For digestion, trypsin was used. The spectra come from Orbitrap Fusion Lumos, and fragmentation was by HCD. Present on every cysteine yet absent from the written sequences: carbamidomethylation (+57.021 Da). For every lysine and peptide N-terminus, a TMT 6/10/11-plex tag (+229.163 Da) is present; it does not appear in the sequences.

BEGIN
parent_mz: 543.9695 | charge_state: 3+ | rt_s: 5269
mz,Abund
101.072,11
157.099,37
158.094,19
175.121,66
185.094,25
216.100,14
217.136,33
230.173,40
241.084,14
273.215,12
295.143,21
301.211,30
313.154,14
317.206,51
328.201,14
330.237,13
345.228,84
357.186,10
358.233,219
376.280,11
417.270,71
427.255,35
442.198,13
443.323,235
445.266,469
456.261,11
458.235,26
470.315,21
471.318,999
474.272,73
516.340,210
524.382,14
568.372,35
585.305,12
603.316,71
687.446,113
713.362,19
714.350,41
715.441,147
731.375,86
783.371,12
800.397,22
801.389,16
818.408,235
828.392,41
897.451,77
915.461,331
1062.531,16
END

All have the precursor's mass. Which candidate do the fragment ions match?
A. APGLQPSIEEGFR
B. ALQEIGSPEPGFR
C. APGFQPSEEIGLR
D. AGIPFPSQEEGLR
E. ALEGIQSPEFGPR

Chosen: D (AGIPFPSQEEGLR). Matched b and y ion counts: 4 for A, 2 for B, 3 for C, 14 for D and 2 for E.

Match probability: 0.99
Ions assigned:
mz,ion
101.072,imm Q
157.099,internal PS-CO
158.094,y1-NH3
175.121,y1
185.094,internal PS
216.100,internal SQ
230.173,tag ion
273.215,a1
295.143,internal PSQ-H2O
301.211,b1
313.154,internal PSQ
328.201,y3-NH3
330.237,a2
345.228,y3
357.186,y6-H2O²⁺
358.233,b2
442.198,internal PSQE
443.323,a3
456.261,y4-H2O
458.235,y8²⁺
471.318,b3
474.272,y4
568.372,b4
585.305,y5-H2O
603.316,y5
687.446,a5
713.362,y6-H2O
714.350,y6-NH3
715.441,b5
731.375,y6
800.397,y7-H2O
801.389,y7-NH3
818.408,y7
897.451,y8-H2O
915.461,y8
1062.531,y9